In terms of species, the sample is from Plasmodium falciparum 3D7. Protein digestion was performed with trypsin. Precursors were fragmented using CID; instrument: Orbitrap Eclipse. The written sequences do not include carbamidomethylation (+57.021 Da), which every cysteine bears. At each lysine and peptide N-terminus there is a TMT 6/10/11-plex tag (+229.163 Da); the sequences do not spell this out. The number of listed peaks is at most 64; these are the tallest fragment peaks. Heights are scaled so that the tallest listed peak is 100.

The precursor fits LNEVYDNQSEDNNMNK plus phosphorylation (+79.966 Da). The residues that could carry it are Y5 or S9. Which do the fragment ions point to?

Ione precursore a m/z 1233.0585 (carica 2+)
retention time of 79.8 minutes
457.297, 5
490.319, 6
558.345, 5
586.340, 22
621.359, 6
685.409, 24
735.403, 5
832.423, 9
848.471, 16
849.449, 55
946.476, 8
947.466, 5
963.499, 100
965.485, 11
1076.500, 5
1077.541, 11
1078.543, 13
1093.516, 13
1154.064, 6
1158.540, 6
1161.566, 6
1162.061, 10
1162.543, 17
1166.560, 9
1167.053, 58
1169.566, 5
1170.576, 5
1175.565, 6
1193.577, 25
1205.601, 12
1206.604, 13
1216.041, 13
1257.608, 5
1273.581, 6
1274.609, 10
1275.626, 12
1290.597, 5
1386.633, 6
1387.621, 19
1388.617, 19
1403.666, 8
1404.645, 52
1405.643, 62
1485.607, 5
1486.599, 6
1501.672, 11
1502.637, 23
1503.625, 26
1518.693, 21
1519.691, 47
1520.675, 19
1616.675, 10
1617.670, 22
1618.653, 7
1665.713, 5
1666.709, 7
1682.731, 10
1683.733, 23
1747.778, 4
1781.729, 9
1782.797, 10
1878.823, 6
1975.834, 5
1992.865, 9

Fits S9, not Y5: b5 at 848.471, b6 at 963.499 and b8 at 1205.601. The position is S9, as in LNEVYDNQS[+79.9663]EDNNMNK.

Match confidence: 99%
Peak identities:
m/z 490.32: y2
m/z 621.36: y3
m/z 735.40: y4
m/z 849.45: y5
m/z 1093.52: y7
m/z 457.30: b2
m/z 586.34: b3
m/z 685.41: b4
m/z 848.47: b5
m/z 963.50: b6
m/z 1077.54: b7
m/z 1205.60: b8
m/z 1616.68: b11
m/z 832.42: y5-NH3
m/z 1162.54: y8-H3PO4
m/z 1290.60: y9-H3PO4
m/z 1404.65: y10-H3PO4
m/z 1682.73: y12-H3PO4
m/z 946.48: b6-NH3
m/z 1403.67: b10-H3PO4
m/z 1518.69: b11-H3PO4
m/z 558.35: a3
m/z 1078.54: b7 isotope
m/z 1206.60: b8 isotope
m/z 1405.64: y10-H3PO4 isotope